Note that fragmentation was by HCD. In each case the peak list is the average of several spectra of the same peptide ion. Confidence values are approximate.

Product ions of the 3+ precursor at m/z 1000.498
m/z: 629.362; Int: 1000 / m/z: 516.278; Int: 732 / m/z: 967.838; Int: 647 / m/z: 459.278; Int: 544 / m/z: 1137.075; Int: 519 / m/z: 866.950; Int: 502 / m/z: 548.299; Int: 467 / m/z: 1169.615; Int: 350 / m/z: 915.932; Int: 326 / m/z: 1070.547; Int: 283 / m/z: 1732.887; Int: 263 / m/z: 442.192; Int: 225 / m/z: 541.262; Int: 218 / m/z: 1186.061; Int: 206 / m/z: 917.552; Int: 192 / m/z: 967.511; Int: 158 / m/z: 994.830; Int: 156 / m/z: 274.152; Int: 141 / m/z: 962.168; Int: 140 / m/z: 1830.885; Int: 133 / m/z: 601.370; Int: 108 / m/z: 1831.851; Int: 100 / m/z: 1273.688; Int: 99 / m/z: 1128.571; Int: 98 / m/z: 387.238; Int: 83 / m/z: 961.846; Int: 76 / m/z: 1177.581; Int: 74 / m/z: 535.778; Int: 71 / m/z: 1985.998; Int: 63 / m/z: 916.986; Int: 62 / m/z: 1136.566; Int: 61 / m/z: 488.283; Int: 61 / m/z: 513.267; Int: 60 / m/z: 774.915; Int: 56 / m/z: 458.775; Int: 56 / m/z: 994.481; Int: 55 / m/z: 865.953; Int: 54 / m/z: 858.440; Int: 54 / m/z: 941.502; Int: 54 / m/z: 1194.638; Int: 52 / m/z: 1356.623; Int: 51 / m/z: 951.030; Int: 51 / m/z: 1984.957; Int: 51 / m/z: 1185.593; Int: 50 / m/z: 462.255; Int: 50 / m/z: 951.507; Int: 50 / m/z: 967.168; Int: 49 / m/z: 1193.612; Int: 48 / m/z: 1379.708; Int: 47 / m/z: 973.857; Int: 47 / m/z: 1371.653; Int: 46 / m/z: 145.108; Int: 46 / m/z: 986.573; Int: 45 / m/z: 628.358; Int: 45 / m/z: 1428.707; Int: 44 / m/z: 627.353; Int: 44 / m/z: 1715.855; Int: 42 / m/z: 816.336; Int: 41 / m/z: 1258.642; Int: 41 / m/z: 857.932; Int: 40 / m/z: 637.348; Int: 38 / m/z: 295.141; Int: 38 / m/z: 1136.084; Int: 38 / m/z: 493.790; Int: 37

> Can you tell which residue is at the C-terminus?
The residue is lysine (K).

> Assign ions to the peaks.
b4 = 629.362, b3 = 516.278, p-H3PO4+++ = 967.838, y5++ = 459.278, y18-H3PO4++ = 1137.075, y13-H3PO4++ = 866.950, y3 = 548.299, b9 = 1169.615, y13++ = 915.932, b8 = 1070.547, y13-H3PO4 = 1732.887, internal PSQE = 442.192, internal PSQEV = 541.262, y18++ = 1186.061, y5 = 917.552, p-NH3+++ = 994.830, b1 = 274.152, y13 = 1830.885, a4 = 601.370, y9-H3PO4 = 1273.688, b2 = 387.238, a3 = 488.283, y11-H3PO4++ = 774.915, p-H2O+++ = 994.481, b7 = 941.502, b17-H3PO4 = 1984.957, y19-H3PO4++ = 1193.612, y9 = 1371.653, tag ion = 145.108, y6-H3PO4 = 986.573, y9-H3PO4++ = 637.348, y6-H3PO4++ = 493.790

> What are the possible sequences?
[+144.1021]-ELELPSQEVPSFQGTES[+79.9663]PK[+144.1021]PC[+57.0215]K[+144.1021]
Match probability: 0.99